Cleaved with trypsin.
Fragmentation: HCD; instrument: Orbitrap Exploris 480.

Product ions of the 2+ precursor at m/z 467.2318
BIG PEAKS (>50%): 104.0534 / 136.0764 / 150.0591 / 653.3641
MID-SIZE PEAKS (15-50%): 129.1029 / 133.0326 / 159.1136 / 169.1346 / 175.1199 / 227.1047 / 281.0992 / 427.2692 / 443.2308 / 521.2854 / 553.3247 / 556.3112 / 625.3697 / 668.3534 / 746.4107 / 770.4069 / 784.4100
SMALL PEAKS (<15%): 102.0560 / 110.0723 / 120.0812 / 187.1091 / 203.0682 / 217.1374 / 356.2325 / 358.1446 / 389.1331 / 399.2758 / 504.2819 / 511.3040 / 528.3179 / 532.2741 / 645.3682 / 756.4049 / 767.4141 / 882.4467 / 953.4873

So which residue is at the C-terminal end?
Methionine, i.e. M.

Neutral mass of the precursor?
In daltons, 932.449, from (m/z − 1.00728) × 2.

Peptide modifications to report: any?
No, none.

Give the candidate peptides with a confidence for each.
{"KAGVAPEMM": "98%"}

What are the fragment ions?
| m/z | ion |
|---|---|
| 150.0591 | y1 |
| 281.0992 | y2 |
| 356.2325 | b4 |
| 427.2692 | b5 |
| 653.3641 | b7 |
| 784.4100 | b8 |
| 399.2758 | a5 |
| 625.3697 | a7 |
| 358.1446 | internal PEM |
| 102.0560 | immonium E |
| 104.0534 | immonium M |

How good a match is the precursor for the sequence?
Error in ppm: +3.3 (calculated m/z 467.2303).

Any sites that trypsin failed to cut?
1; cleavage was missed after K1.

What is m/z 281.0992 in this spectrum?
The ion y2 gives the peak at m/z 281.0992; it corresponds to the last 2 residues (MM), charge 1+.